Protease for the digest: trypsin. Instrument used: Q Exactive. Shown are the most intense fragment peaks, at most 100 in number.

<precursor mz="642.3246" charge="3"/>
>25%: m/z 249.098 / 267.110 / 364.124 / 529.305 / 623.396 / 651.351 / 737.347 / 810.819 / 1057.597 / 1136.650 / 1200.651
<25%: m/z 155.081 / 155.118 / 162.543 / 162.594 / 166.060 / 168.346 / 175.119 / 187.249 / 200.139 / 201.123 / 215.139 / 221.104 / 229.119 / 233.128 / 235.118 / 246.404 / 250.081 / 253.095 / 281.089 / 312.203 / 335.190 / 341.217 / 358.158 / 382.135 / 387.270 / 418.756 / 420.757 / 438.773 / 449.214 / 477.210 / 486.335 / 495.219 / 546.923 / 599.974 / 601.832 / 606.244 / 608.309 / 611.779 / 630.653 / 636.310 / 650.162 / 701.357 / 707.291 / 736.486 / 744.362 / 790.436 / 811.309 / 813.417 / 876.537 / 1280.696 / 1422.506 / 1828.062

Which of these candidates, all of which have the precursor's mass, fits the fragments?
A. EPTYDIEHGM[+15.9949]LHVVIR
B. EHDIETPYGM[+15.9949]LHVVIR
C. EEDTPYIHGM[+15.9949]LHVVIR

Option B: EHDIETPYGM[+15.9949]LHVVIR. Counting the matched b and y ions gives 7 for A, 11 for B and 6 for C.

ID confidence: 99%
Peak annotations: y1 (175.12); y3 (387.27); y4 (486.34); y5 (623.40); y5²⁺ (312.20); y6 (736.49); y10 (1200.65); y11²⁺ (651.35); b2 (267.11); b3 (382.14); b4 (495.22); y8-CH4SO (876.54); y10-CH4SO (1136.65); b2-H2O (249.10); b3-H2O (364.12); b4-H2O (477.21); b5-H2O (606.24); b6-H2O (707.29); parent-H2O³⁺ (636.31); DI-CO internal (201.12); DI internal (229.12); HD internal (253.10); DIE internal (358.16)